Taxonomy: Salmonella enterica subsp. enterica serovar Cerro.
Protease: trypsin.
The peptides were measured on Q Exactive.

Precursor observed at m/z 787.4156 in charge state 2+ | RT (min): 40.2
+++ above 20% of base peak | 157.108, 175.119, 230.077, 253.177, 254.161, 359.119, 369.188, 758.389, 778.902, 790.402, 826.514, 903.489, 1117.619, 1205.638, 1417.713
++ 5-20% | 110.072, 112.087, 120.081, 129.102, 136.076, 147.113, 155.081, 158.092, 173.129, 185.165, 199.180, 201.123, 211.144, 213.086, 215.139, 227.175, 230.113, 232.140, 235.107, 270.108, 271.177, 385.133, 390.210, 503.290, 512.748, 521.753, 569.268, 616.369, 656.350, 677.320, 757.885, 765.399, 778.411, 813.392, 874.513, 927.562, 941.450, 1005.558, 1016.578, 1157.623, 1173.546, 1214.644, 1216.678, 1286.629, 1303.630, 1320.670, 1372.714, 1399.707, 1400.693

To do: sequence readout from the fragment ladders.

The precursor, m/z 787.4156 with charge state 2+, has neutral mass 1572.817 Da.

The y-ion series, read from the C-terminus, with a start of 19.018 (water plus a proton):
y1 175.119: +156.101 = R
y? 874.513: +699.394 = residues not identified by this step
y? 1005.558: +131.045 = M
y? 1205.638: +200.080 = a gap consistent with A + E, or C + P
y? 1320.670: +115.032 = D
y? 1417.713: +97.043 = P
Last y ion to MH+: 156.11 = R

The b series goes from the N-terminus, and its starting value is a proton (1.007):
b2 254.161: +253.154 = a gap consistent with P + R
b3 369.188: +115.027 = D
b5 569.268: +200.080 = a gap consistent with A + E, or C + P
b7 813.392: +244.124 = a gap consistent with F + P, or L/I + M
b8 941.450: +128.058 = Q
b10 1173.546: +232.096 = a gap consistent with M + T
b11 1286.629: +113.083 = L/I
b12 1399.707: +113.078 = L/I
Gap between the last b ion and the whole peptide (MH+, less water): 156.11 = R

From b 813.392, y 874.513 and the neutral mass: 113.07 = L/I

That gives RPD<200.080>MLQ<232.096>LLR; these steps do not settle the rest. L is written for L/I.

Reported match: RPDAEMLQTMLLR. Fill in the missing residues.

AE weighs 200.080, for the gap of 200.080.
TM weighs 232.088, for the gap of 232.096.
Peptide mass: 1572.812 Da (calculated).

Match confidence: 99%
Peak annotations:
- 112.087: immonium R-NH3
- 157.108: y1-H2O
- 158.092: y1-NH3
- 175.119: y1
- 199.180: int LL-CO
- 213.086: int PD
- 227.175: int LL
- 230.113: int QT
- 254.161: b2
- 271.177: y2-NH3
- 369.188: b3
- 512.748: b9-H2O 2+
- 521.753: b9 2+
- 569.268: b5
- 778.411: p-H2O 2+
- 778.902: p-NH3 2+
- 813.392: b7
- 874.513: y7
- 941.450: b8
- 1005.558: y8
- 1173.546: b10
- 1205.638: y10
- 1286.629: b11
- 1303.630: y11-NH3
- 1320.670: y11
- 1399.707: b12
- 1400.693: y12-NH3
- 1417.713: y12